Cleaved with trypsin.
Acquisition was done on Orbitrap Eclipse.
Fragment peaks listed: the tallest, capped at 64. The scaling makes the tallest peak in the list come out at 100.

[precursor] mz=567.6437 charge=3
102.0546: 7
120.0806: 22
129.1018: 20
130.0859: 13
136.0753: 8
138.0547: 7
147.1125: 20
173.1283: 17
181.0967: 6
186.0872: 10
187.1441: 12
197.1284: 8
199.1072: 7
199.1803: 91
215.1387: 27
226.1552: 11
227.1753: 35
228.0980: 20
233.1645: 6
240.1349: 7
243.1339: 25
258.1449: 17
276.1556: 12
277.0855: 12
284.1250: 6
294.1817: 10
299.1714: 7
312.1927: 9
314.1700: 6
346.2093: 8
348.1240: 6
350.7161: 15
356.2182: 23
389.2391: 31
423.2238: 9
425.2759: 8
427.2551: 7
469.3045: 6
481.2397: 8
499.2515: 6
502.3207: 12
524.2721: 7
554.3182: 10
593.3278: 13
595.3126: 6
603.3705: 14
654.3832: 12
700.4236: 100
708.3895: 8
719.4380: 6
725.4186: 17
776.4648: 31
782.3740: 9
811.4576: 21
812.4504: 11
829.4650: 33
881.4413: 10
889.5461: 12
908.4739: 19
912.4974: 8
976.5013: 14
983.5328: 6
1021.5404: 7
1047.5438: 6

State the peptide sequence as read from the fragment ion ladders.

From precursor m/z 567.6437 and charge 3+, the neutral mass comes to 1699.909 Da.

y series | from C-terminus | start H2O + H+ (19.018):
y1 147.1125: +128.0947 = K
y2 276.1556: +129.0431 = E
y3 389.2391: +113.0835 = L/I
y4 502.3207: +113.0816 = L/I
y5 603.3705: +101.0498 = T
y6 700.4236: +97.0531 = P
y7 829.4650: +129.0414 = E
y8 976.5013: +147.0363 = M(+15.99)
y9 1047.5438: +71.0425 = A
Remainder from the last y ion to MH+: 653.37 = a stretch that the mass alone does not identify

b fragments, read from the N-terminus, starting with one proton (1.007):
b2 227.1753: +226.1680 = perhaps L/I + L/I
b3 356.2182: +129.0429 = E
b4 469.3045: +113.0863 = L/I
b6 654.3832: +185.0787 = tentatively A + N, or G + Q, order unknown
b7 725.4186: +71.0354 = A

Reading, N- to C-terminus: [226.1680]EL[185.0787]AM[+15.9949]EPTLLEK (unresolved stretches are given as masses). L stands for leucine or isoleucine, which have the same mass.

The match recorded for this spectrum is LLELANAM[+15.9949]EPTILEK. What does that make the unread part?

LL accounts for the 226.1680 gap (calc. 226.168).
AN accounts for the 185.0787 gap (calc. 185.080).
Total: 1699.907 Da calculated, 1699.909 Da from the precursor.

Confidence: high
Assigned peaks: E immonium 102.05 | y1-18 129.10 | y1-17 130.09 | y1 147.11 | internal PT-18 181.10 | internal AN 186.09 | internal TI-28 187.14 | internal TI-18 197.13 | internal PT 199.11 | a2 199.18 | internal TI 215.14 | b2 227.18 | internal LE 243.13 | y2-18 258.14 | y2 276.16 | internal M[+15.9949]E 277.09 | internal PTI-18 294.18 | internal LAN 299.17 | internal PTI 312.19 | internal ELA 314.17 | internal AM[+15.9949]E 348.12 | y6^2+ 350.72 | b3 356.22 | y3 389.24 | internal PTIL 425.28 | internal LELA 427.26 | b4 469.30 | y4 502.32 | y9^2+ 524.27 | internal PTILE 554.32 | y5 603.37 | b6 654.38 | y6 700.42 | b7-17 708.39 | b7 725.42 | y7-18 811.46 | y7 829.47 | y8-64 912.50 | y8 976.50 | y9 1047.54